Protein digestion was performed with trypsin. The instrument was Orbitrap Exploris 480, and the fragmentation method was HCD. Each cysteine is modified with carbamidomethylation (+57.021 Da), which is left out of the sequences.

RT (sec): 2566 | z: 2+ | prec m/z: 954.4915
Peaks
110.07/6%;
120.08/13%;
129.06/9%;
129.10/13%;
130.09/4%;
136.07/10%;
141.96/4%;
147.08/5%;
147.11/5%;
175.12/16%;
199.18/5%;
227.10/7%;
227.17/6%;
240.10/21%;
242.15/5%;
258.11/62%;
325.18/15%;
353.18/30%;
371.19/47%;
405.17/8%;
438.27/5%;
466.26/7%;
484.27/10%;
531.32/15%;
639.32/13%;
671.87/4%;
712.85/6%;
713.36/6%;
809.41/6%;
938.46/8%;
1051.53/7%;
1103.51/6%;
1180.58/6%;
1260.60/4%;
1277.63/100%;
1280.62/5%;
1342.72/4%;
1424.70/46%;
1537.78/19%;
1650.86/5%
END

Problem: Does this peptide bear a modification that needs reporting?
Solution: No, none to report.

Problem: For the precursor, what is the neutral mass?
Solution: 1906.968 Da, found by subtracting 1.00728 from the m/z and multiplying the difference by 2.

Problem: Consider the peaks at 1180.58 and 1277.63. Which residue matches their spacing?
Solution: The match is proline (P): gap 97.05, residue mass 97.05.

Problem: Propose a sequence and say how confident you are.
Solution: EQIIFPEIEYDKIDR
P(correct): 99%

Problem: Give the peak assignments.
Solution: 175.12: y(1), 531.32: y(4), 809.41: y(6), 938.46: y(7), 1051.53: y(8), 1180.58: y(9), 1277.63: y(10), 639.32: y(10)++, 1424.70: y(11), 712.85: y(11)++, 1537.78: y(12), 1650.86: y(13), 258.11: b(2), 371.19: b(3), 484.27: b(4), 1260.60: y(10)-NH3, 240.10: b(2)-H2O, 353.18: b(3)-H2O, 466.26: b(4)-H2O, 199.18: II-CO internal, 227.10: PE internal, 227.17: II internal, 242.15: QI internal, 120.08: immonium F, 136.07: immonium Y